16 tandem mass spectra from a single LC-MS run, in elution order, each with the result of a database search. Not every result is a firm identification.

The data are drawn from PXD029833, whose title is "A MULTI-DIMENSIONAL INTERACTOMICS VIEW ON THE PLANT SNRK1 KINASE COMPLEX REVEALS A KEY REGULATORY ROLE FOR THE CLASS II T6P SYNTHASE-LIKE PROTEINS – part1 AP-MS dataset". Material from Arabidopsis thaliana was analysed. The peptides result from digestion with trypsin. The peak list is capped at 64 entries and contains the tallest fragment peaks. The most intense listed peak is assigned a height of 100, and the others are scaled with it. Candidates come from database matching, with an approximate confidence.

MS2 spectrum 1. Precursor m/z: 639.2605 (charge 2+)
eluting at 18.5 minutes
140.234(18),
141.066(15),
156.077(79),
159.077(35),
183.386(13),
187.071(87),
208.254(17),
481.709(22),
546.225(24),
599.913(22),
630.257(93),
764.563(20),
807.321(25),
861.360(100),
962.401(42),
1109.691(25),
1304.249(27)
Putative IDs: {"GEETGDGTHTHH": "90%"}
Molecular formula: C50H72N18O22
Precursor error: -0.3 ppm
Explained intensity: 73%
Source protein: NADH dehydrogenase [ubiquinone] iron-sulfur protein 5-B (At3g62790, Q9LZI6)
Order not shown by the fragments: G1-E2, G5-H11
Assigned peaks:
156.08 → y1
159.08 → a2
187.07 → b2
481.71 → y9²⁺
546.23 → y10²⁺
630.26 → precursor-H2O²⁺
861.36 → y8
962.40 → y9

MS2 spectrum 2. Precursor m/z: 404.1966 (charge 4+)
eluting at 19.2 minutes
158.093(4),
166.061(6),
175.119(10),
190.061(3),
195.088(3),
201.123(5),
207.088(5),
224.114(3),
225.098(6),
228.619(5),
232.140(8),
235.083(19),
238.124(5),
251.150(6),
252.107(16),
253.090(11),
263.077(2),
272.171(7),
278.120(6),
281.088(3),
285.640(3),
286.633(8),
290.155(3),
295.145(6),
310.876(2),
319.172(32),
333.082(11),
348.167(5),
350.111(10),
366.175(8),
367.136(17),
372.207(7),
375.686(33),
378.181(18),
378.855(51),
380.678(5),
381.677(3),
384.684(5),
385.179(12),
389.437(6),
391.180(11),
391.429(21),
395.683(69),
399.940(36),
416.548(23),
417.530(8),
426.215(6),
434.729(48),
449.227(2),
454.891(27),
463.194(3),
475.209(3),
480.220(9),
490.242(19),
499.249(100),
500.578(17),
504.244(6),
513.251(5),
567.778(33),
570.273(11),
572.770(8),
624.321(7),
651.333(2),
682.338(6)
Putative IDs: no peptide assigned

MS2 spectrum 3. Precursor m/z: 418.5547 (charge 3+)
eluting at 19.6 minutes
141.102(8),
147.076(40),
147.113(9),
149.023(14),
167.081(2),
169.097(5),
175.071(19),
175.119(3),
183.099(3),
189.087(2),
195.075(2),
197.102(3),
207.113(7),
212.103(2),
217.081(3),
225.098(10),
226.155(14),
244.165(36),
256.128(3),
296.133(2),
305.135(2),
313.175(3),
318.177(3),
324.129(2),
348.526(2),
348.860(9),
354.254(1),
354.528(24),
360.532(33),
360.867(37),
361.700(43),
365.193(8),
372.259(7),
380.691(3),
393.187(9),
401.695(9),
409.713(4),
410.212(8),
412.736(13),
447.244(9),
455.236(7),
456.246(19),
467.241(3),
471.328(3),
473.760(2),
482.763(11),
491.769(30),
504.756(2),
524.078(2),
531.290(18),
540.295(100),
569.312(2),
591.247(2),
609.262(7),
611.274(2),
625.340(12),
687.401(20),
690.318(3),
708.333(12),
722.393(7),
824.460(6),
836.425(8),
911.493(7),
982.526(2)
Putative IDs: {"SSPASHSEVKPK": "99%"}
Molecular formula: C53H88N16O19
Precursor error: +0.9 ppm
Explained intensity: 69%
Source protein: Putative ribosomal large subunit pseudouridine synthase SVR1, chloroplastic (SVR1, Q8L960)
Order not shown by the fragments: S7-E8
Assigned peaks:
141.10 → internal PA-CO
147.08 → a2
147.11 → y1
169.10 → internal PA
175.07 → b2
189.09 → internal SE-CO
197.10 → internal SH-CO
217.08 → internal SE
225.10 → internal SH
226.16 → y2-H2O
244.17 → y2
256.13 → internal SPA
296.13 → internal ASH
360.53 → y10³⁺
360.87 → y10³⁺ isotope
372.26 → y3
393.19 → internal PASH
412.74 → y7²⁺
447.24 → y8-H2O²⁺
456.25 → y8²⁺
471.33 → y4
482.76 → y9-H2O²⁺
491.77 → y9²⁺
531.29 → y10-H2O²⁺
540.30 → y10²⁺
609.26 → internal PASHSE
687.40 → y6
824.46 → y7
911.49 → y8
982.53 → y9

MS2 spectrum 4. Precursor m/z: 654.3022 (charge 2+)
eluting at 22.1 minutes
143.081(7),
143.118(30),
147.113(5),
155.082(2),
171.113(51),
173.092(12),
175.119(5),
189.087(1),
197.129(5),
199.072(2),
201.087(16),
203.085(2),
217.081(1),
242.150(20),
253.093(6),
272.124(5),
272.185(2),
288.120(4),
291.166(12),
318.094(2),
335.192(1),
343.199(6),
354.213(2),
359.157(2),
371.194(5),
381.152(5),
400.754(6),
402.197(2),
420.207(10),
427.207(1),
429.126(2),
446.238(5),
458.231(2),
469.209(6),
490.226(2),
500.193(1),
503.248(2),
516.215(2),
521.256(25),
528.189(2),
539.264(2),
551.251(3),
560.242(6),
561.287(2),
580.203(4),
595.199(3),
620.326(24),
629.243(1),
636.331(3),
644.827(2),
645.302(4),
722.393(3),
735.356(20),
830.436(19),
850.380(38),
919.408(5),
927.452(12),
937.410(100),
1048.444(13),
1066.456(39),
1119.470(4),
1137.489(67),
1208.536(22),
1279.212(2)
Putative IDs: {"VAAESN[+0.9840]DVTEGSK": "99%"}
Molecular formula: C52H86N14O25
Precursor error: +0.8 ppm
Explained intensity: 83%
Order not shown by the fragments: G11-S12
Assigned peaks:
143.08 → internal AA
143.12 → a2
147.11 → y1
171.11 → b2
173.09 → internal AE-CO
189.09 → internal ES-CO
199.07 → internal ES-H2O
201.09 → internal AE
217.08 → internal ES
242.15 → b3
272.12 → internal AAE
288.12 → internal AES
291.17 → y3
318.09 → internal SN[+0.9840]D
343.20 → a4
359.16 → internal AAES
371.19 → b4
402.20 → y4-H2O
420.21 → y4
469.21 → y9²⁺
503.25 → y5-H2O
521.26 → y5
560.24 → y11-H2O²⁺
620.33 → y6
645.30 → precursor-H2O²⁺
735.36 → y7
850.38 → y8
919.41 → y9-H2O
937.41 → y9
1048.44 → y10-H2O
1066.46 → y10
1137.49 → y11
1208.54 → y12

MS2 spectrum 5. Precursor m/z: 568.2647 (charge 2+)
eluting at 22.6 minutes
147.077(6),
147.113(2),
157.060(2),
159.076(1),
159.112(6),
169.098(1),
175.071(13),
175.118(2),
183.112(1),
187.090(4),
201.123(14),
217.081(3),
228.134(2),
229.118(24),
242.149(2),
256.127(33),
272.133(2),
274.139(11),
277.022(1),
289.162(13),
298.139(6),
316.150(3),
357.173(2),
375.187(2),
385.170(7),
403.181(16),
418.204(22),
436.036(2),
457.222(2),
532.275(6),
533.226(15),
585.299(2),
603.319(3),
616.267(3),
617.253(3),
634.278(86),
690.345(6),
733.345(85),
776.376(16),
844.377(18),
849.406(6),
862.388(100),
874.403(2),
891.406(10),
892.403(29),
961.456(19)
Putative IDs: {"SSVEVTDENR": "99%"}
Molecular formula: C44H74N14O21
Precursor error: -0.4 ppm
Explained intensity: 83%
Order not shown by the fragments: none
Assigned peaks:
147.08 → a2
157.06 → b2-H2O
175.07 → b2
175.12 → y1
183.11 → internal VT-H2O
201.12 → internal VT
217.08 → internal TD
229.12 → internal VE
256.13 → b3-H2O
272.13 → y2-NH3
274.14 → b3
289.16 → y2
298.14 → internal SVE-H2O
316.15 → internal SVE
375.19 → a4
385.17 → b4-H2O
403.18 → b4
418.20 → y3
533.23 → y4
616.27 → y5-H2O
617.25 → y5-NH3
634.28 → y5
733.35 → y6
844.38 → y7-H2O
862.39 → y7
961.46 → y8

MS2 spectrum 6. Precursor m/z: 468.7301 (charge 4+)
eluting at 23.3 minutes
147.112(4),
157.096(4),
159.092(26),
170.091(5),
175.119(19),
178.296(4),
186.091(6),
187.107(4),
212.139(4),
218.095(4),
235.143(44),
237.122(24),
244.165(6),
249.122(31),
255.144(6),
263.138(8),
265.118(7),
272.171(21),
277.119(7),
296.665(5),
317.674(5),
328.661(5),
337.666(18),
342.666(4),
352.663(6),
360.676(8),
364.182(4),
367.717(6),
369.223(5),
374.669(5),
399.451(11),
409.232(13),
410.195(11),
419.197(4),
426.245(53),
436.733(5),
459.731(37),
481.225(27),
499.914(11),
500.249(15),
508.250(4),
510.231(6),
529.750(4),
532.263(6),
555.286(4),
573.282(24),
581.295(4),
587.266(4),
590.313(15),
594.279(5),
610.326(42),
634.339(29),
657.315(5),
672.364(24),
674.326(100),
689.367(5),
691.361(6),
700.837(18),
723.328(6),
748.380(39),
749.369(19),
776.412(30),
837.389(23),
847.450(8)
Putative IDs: {"FEPPSSNQHVNPQHPR at M+1": "99%"}
Molecular formula: C81H119N27O25
Explained intensity: 29%
Order not shown by the fragments: F1-E2, S6-H9, P12-Q13
Assigned peaks:
175.12 → y1
249.12 → a2
255.14 → y2-NH3
272.17 → y2
277.12 → b2
317.67 → y5²⁺
399.45 → y14⁴⁺
409.23 → y3
499.91 → y13³⁺
500.25 → y13³⁺ isotope
532.26 → y14³⁺
634.34 → y5
657.32 → y11²⁺
700.84 → y12²⁺
723.33 → b13-NH3²⁺
748.38 → y6
749.37 → y13²⁺
847.45 → y7

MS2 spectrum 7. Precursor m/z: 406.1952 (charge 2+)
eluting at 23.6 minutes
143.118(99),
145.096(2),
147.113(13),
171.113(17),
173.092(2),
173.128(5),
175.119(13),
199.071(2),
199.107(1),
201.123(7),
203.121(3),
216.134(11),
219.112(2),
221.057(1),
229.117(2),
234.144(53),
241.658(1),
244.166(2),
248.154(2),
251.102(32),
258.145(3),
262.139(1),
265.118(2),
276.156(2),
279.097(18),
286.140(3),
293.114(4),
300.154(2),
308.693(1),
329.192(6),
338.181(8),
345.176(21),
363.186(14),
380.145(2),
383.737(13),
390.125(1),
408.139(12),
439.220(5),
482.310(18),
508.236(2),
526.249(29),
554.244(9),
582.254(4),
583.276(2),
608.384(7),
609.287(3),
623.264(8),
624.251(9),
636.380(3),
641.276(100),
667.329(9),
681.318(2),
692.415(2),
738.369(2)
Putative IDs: {"GLDYESK": "98%"}
Molecular formula: C35H54N8O14
Precursor error: -0.1 ppm
Explained intensity: 77%
Order not shown by the fragments: G1-L2
Assigned peaks:
143.12 → a2
147.11 → y1
171.11 → b2
201.12 → internal LD-CO
216.13 → y2-H2O
229.12 → internal LD
234.14 → y2
251.10 → internal DY-CO
258.15 → a3
265.12 → internal YE-CO
279.10 → internal DY
286.14 → b3
293.11 → internal YE
345.18 → y3-H2O
363.19 → y3
380.15 → internal YES
408.14 → internal DYE
508.24 → y4-H2O
526.25 → y4
623.26 → y5-H2O
624.25 → y5-NH3
641.28 → y5

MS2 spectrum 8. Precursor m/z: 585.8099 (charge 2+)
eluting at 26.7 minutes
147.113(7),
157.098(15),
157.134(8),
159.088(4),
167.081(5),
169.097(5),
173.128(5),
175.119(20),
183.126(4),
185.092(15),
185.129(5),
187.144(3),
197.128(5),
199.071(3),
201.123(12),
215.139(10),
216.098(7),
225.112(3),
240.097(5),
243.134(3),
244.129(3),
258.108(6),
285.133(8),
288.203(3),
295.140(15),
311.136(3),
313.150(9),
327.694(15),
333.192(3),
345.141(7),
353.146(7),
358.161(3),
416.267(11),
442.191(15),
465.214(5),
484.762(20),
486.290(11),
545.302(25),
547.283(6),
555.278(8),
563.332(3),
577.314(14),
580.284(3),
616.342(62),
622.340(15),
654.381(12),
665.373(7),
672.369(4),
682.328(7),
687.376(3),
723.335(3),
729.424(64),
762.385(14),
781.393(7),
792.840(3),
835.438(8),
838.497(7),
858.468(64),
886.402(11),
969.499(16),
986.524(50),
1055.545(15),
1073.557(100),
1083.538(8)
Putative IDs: {"PSQELAEQLR": "99%"}
Molecular formula: C49H83N15O18
Precursor error: +1.0 ppm
Explained intensity: 71%
Order not shown by the fragments: none
Assigned peaks:
157.10 → a2
157.13 → internal LA-CO
167.08 → b2-H2O
175.12 → y1
185.09 → b2
185.13 → internal LA
215.14 → internal EL-CO
216.10 → internal SQ
240.10 → internal QE-H2O
243.13 → internal EL
258.11 → internal QE
288.20 → y2
295.14 → b3-H2O
313.15 → b3
345.14 → internal SQE
416.27 → y3
442.19 → b4
484.76 → y8-H2O²⁺
545.30 → y4
555.28 → b5
616.34 → y5
729.42 → y6
858.47 → y7
969.50 → y8-NH3
986.52 → y8
1055.55 → y9-H2O
1073.56 → y9

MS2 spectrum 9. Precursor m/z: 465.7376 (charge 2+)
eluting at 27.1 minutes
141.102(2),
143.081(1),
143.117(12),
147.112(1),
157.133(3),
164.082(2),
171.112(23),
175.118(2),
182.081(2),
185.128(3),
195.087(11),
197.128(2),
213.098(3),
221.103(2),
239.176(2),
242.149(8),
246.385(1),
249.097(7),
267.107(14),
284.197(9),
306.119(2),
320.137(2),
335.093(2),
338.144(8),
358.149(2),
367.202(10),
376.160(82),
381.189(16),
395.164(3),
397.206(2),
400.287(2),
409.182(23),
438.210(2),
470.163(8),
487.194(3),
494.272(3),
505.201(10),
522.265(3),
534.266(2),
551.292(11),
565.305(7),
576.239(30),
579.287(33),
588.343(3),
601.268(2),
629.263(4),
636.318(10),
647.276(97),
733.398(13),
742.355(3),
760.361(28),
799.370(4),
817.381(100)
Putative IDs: {"IGIAAEHGY": "35%", "LGIAAEHGY": "30%", "LGLAAEHGY": "30%"}
Assigned peaks (first sequence):
143.08 → internal AA
143.12 → a2
157.13 → internal IA-CO
171.11 → b2
182.08 → y1
185.13 → internal IA
195.09 → internal HG
242.15 → internal GIA
249.10 → internal EH-H2O
267.11 → internal EH
284.20 → b3
320.14 → internal AEH-H2O
338.14 → internal AEH
358.15 → y3-H2O
376.16 → y3
395.16 → internal AEHG
409.18 → internal AAEH
487.19 → y4-H2O
505.20 → y4
576.24 → y5
629.26 → y6-H2O
647.28 → y6
742.36 → y7-H2O
760.36 → y7
799.37 → y8-H2O
817.38 → y8

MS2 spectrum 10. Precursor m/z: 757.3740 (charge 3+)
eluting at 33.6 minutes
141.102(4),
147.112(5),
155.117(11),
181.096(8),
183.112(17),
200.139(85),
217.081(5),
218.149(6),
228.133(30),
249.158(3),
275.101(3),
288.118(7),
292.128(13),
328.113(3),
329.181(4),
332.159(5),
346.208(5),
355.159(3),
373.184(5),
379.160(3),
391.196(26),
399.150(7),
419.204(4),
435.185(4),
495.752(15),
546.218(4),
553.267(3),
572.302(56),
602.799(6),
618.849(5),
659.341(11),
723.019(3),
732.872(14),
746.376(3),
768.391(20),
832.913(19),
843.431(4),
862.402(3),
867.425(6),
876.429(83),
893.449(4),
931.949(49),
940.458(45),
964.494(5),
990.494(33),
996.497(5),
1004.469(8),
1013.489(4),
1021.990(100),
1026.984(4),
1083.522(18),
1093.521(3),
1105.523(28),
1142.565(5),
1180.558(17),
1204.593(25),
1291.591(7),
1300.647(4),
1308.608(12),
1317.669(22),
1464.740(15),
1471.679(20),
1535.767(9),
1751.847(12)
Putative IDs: no peptide assigned

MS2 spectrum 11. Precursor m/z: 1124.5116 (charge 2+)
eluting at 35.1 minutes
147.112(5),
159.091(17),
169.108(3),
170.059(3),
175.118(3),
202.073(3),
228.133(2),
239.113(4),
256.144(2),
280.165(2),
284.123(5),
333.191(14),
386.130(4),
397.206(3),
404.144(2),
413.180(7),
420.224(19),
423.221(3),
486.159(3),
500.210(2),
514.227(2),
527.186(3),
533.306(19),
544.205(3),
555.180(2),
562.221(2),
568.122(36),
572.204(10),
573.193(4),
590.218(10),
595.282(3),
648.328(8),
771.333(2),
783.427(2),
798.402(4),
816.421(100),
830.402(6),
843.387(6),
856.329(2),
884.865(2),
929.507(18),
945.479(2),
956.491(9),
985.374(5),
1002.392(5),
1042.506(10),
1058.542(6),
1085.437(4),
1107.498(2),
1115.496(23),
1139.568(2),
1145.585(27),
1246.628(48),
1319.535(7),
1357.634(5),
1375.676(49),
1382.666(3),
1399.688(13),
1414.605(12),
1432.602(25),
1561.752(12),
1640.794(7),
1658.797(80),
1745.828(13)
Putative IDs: {"WN[+0.9840]SNSPWETSELPADLSWK": "90%", "WNSN[+0.9840]SPWETSELPADLSWK": "5%"}
Molecular formula: C102H142N24O34
Precursor error: -1.5 ppm
Explained intensity: 79%
Order not shown by the fragments: W1-N4, P13-A14
Assigned peaks (first sequence):
147.11 → y1
159.09 → immonium W
284.12 → internal PAD
333.19 → y2
397.21 → internal LPAD
413.18 → internal PWE
420.22 → y3
486.16 → b4-NH3
500.21 → internal SPWE
514.23 → internal PWET
533.31 → y4
562.22 → a5
572.20 → b5-H2O
573.19 → b5-NH3
590.22 → b5
648.33 → y5
798.40 → y7-H2O
816.42 → y7
856.33 → b7-NH3
929.51 → y8
985.37 → b8-NH3
1002.39 → b8
1058.54 → y9
1085.44 → b9-H2O
1115.50 → precursor-H2O²⁺
1145.59 → y10
1246.63 → y11
1375.68 → y12
1414.61 → b12-H2O
1432.60 → b12
1561.75 → y13
1640.79 → y14-H2O
1658.80 → y14
1745.83 → y15

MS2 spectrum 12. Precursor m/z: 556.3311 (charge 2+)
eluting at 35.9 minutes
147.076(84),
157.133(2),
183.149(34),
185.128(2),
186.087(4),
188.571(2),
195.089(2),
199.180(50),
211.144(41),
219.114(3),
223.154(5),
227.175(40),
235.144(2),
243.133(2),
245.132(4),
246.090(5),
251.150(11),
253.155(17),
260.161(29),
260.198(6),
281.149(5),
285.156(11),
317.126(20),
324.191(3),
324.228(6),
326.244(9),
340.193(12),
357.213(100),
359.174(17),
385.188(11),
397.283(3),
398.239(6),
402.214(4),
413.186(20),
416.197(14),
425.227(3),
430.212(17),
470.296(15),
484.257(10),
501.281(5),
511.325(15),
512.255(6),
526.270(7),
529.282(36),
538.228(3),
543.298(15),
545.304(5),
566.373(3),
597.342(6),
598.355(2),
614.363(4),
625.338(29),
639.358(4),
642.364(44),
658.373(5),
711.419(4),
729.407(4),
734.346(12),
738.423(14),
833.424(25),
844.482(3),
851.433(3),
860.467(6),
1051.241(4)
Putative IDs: {"IIVANMLPLQ": "99%"}
Molecular formula: C51H90N12O13S
Precursor error: +0.5 ppm
Explained intensity: 69%
Order not shown by the fragments: none
Assigned peaks:
147.08 → y1
183.15 → internal LP-CO
186.09 → internal AN
199.18 → a2
211.14 → internal LP
227.18 → b2
243.13 → y2-NH3
245.13 → internal ML
246.09 → internal NM
260.16 → y2
285.16 → internal VAN
317.13 → internal ANM
324.23 → internal LPL
326.24 → b3
357.21 → y3
359.17 → internal NML
397.28 → b4
398.24 → internal IVAN
416.20 → internal VANM
430.21 → internal ANML
470.30 → y4
511.33 → b5
625.34 → b6-NH3
642.36 → b6
738.42 → b7-NH3

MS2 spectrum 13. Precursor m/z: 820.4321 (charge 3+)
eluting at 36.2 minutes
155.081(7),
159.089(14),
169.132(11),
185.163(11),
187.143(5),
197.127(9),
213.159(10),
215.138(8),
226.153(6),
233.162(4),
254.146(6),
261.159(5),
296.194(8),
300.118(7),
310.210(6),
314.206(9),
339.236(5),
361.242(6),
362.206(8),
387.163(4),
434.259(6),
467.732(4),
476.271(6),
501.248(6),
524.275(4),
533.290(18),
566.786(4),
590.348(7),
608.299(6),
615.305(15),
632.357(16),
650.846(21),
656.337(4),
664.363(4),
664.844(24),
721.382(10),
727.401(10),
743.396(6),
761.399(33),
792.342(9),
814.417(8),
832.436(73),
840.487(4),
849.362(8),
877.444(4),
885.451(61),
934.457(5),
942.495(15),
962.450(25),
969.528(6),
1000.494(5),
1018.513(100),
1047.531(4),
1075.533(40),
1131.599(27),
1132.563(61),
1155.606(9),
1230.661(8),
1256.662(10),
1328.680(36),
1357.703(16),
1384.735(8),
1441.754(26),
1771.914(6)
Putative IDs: none found

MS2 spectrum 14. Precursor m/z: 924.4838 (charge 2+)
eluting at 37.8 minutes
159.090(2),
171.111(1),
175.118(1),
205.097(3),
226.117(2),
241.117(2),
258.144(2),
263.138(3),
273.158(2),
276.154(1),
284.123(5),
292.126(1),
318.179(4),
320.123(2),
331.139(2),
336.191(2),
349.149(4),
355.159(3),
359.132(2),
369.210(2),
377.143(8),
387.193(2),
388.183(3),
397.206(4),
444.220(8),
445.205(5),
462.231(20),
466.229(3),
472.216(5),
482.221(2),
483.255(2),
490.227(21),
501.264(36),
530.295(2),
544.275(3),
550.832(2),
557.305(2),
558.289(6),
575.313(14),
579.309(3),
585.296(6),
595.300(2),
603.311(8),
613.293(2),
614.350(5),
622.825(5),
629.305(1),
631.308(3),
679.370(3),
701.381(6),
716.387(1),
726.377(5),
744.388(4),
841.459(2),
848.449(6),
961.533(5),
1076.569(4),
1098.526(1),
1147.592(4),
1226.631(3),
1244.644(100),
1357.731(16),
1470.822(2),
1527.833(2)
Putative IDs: {"N[+0.9840]GFGLLPADIFSLPQEK at M+1": "90%"}
Molecular formula: C86H131N19O26
Explained intensity: 82%
Order not shown by the fragments: N1-F3, P14-Q15, E16-K17
Assigned peaks:
171.11 → internal GL
205.10 → internal GF
226.12 → internal PQ
258.14 → y2-H2O
276.15 → y2
284.12 → internal PAD
292.13 → a3
318.18 → internal FGL
320.12 → b3
349.15 → a4
355.16 → internal PQE
359.13 → b4-H2O
377.14 → b4
397.21 → internal LPAD
462.23 → a5
472.22 → b5-H2O
483.26 → y4-H2O
490.23 → b5
501.26 → y4
544.28 → internal PADIF
575.31 → a6
585.30 → b6-H2O
603.31 → b6
614.35 → y5
622.83 → y11²⁺
631.31 → internal PADIFS
679.37 → y12²⁺
701.38 → y6
848.45 → y7
961.53 → y8
1076.57 → y9
1147.59 → y10
1226.63 → y11-H2O
1244.64 → y11
1357.73 → y12
1470.82 → y13
1527.83 → y14

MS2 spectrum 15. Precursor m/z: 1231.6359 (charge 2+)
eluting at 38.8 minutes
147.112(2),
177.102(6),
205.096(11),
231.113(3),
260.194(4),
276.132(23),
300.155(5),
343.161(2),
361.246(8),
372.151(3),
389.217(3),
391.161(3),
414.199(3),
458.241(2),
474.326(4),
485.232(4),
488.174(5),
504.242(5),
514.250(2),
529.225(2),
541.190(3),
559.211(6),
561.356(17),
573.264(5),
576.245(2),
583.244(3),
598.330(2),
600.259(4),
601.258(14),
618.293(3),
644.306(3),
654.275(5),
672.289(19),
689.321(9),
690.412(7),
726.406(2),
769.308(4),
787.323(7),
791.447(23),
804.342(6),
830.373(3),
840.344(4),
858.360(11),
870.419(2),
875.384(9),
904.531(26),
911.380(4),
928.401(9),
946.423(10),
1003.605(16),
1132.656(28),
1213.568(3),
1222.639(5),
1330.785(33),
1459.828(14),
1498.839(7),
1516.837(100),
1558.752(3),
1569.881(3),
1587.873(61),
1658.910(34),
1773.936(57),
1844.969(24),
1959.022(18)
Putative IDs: {"GFALDNADAAGEVVEVLTESLTLK": "99%"}
Molecular formula: C108H176N26O39
Precursor error: -0.6 ppm
Explained intensity: 88%
Order not shown by the fragments: G1-F2, T18-E19
Assigned peaks:
147.11 → y1
177.10 → a2
205.10 → b2
260.19 → y2
276.13 → b3
300.16 → internal ALD
343.16 → internal LDN
361.25 → y3
372.15 → internal NADA
389.22 → b4
414.20 → internal ALDN
474.33 → y4
504.24 → b5
561.36 → y5
601.26 → b6-NH3
618.29 → b6
672.29 → b7-NH3
689.32 → b7
787.32 → b8-NH3
791.45 → y7
804.34 → b8
858.36 → b9-NH3
875.38 → b9
904.53 → y8
928.40 → b10-H2O
946.42 → b10
1003.61 → y9
1132.66 → y10
1222.64 → precursor-H2O²⁺
1330.79 → y12
1459.83 → y13
1498.84 → y14-H2O
1516.84 → y14
1558.75 → b16
1569.88 → y15-H2O
1587.87 → y15
1658.91 → y16
1773.94 → y17
1844.97 → y18
1959.02 → y19

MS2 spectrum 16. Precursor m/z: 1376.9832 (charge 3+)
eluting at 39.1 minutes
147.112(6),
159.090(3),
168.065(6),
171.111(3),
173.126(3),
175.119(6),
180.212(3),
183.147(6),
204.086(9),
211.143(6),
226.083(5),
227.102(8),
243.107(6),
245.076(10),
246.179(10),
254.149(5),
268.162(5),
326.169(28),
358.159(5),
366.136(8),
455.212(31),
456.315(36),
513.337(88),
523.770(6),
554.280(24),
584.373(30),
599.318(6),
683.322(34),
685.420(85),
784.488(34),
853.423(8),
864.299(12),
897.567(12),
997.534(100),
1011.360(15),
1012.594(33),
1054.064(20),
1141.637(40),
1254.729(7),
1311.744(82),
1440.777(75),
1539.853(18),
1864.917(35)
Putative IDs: {"NQDDFDEFSDVDELYSTLPLDEVEGLEDLVTAGPLVK at M+2": "99%"}
Molecular formula: C182H276N40O69
Explained intensity: 89%
Order not shown by the fragments: N1-Q2, D3-E7, S9-T17, P19-E22, P34-L35
Assigned peaks:
147.11 → y1
171.11 → internal GL
183.15 → internal LP-CO
211.14 → internal LP
226.08 → b2-NH3
243.11 → b2
245.08 → internal DE
246.18 → y2
268.16 → internal GPL
326.17 → internal PLD
358.16 → internal DEL
455.21 → internal PLDE
456.32 → y4
513.34 → y5
554.28 → internal PLDEV
584.37 → y6
683.32 → internal PLDEVE
685.42 → y7
784.49 → y8
864.30 → b7
897.57 → y9
997.53 → y19²⁺
1011.36 → b8
1012.59 → y10
1054.06 → y20²⁺
1141.64 → y11
1254.73 → y12
1311.74 → y13
1440.78 → y14
1539.85 → y15